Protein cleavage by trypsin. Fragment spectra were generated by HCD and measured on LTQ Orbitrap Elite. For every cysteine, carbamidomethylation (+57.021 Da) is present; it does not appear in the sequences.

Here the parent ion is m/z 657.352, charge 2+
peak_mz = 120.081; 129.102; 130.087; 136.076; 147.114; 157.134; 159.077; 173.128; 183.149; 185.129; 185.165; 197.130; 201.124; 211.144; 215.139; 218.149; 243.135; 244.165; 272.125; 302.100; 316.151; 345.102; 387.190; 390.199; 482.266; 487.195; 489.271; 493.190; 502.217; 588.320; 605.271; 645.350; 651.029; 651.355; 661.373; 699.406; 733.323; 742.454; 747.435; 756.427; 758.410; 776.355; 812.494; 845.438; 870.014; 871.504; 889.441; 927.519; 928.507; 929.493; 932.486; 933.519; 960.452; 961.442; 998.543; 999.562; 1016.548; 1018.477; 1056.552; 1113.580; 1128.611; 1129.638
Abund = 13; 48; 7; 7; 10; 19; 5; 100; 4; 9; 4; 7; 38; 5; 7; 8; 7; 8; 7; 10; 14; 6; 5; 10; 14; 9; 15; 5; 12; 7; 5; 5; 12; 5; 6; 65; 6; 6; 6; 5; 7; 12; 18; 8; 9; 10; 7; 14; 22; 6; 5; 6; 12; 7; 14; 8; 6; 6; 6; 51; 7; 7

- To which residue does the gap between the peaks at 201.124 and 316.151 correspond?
  Difference 115.027, in line with aspartate (D) (residue mass 115.027).

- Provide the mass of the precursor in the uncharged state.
  Evaluating 2 × (m/z − 1.00728) gives 1312.689 Da.

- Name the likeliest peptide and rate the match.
  1. TVDADIPIVGDAK, probability 99%

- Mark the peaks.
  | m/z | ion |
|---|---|
| 147.114 | y1 |
| 218.149 | y2 |
| 390.199 | y4 |
| 489.271 | y5 |
| 699.406 | y7 |
| 812.494 | y8 |
| 927.519 | y9 |
| 998.543 | y10 |
| 1113.580 | y11 |
| 201.124 | b2 |
| 316.151 | b3 |
| 387.190 | b4 |
| 502.217 | b5 |
| 129.102 | y1-18 |
| 130.087 | y1-17 |
| 173.128 | a2 |
| 183.149 | internal IP-28 |
| 211.144 | internal IP |
| 272.125 | internal VGD |
| 302.100 | internal DAD |
| 482.266 | internal PIVGD |

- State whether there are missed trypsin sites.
  It has none.

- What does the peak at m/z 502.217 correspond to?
  The ion b5 accounts for m/z 502.217: the first 5 residues (TVDAD), charge 1+.

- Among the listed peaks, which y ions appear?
  y1, y2, y4, y5, y7, y8, y9, y10 and y11.